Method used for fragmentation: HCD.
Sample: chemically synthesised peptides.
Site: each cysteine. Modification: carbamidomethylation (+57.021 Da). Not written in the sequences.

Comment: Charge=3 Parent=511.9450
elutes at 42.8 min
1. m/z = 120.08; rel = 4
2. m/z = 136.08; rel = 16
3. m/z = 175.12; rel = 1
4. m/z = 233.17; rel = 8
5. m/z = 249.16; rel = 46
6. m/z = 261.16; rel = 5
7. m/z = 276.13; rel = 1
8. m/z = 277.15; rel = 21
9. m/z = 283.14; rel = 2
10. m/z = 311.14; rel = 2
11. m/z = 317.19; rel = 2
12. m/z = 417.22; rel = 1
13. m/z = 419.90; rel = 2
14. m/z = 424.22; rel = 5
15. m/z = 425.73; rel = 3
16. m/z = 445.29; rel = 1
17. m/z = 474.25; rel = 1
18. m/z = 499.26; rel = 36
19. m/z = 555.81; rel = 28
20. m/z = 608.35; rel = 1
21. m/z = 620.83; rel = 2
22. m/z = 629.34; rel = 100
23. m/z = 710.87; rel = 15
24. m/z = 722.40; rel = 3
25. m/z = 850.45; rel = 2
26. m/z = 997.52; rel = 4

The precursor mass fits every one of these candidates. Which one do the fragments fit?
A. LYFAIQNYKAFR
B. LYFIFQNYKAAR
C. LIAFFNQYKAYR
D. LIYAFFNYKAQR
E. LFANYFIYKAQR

Option B. Matching the b and y ions to the spectrum gives 9 for A, 14 for B, 4 for C, 3 for D and 3 for E.

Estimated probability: 99%
Peak annotations:
* 120.08 = imm(F)
* 136.08 = imm(Y)
* 175.12 = y1
* 233.17 = int(FI-CO)
* 249.16 = a2
* 261.16 = int(FI)
* 276.13 = int(FQ)
* 277.15 = b2
* 283.14 = int(YF-CO)
* 311.14 = int(YF)
* 317.19 = y3
* 417.22 = y7-NH3^2
* 419.90 = y10^3
* 424.22 = b3
* 425.73 = y7^2
* 445.29 = y4
* 474.25 = y11^3
* 499.26 = y8^2
* 555.81 = y9^2
* 608.35 = y5
* 620.83 = y10-NH3^2
* 629.34 = y10^2
* 710.87 = y11^2
* 722.40 = y6
* 850.45 = y7
* 997.52 = y8